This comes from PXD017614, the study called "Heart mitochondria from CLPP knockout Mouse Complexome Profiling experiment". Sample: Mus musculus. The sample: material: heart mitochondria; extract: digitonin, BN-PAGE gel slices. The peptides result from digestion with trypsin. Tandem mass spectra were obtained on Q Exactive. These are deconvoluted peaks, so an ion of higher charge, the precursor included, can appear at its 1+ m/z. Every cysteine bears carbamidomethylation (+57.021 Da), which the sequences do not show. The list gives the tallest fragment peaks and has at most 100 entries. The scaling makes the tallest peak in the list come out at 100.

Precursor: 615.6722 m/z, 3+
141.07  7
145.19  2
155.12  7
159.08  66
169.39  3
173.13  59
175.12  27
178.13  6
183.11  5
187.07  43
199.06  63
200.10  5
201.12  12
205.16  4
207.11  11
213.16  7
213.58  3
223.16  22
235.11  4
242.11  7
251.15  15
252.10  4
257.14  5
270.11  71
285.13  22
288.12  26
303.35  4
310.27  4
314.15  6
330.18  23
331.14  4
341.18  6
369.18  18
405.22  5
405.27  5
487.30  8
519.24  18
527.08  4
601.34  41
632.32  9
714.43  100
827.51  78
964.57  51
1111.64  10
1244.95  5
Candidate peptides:
1. DATVLSFFHILNGAALR | 99%
Modified residues: none | Precursor error: +0.2 ppm | Intensity explained: 81% | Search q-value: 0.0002 | Species: Mus musculus
Fragment assignments:
175.12	y1
487.30	y5
601.34	y6
714.43	y7
827.51	y8
964.57	y9
1111.64	y10
187.07	b2
288.12	b3
270.11	b3-H2O
369.18	b4-H2O
159.08	a2
173.13	internal-TV-CO
183.11	internal-TV-H2O
200.10	internal-GAA
201.12	internal-TV
207.11	internal-SF-CO
213.16	internal-VL
223.16	internal-HI-CO
235.11	internal-SF
251.15	internal-HI
257.14	internal-FH-CO
285.13	internal-FH
314.15	internal-NGAA
519.24	internal-SFFH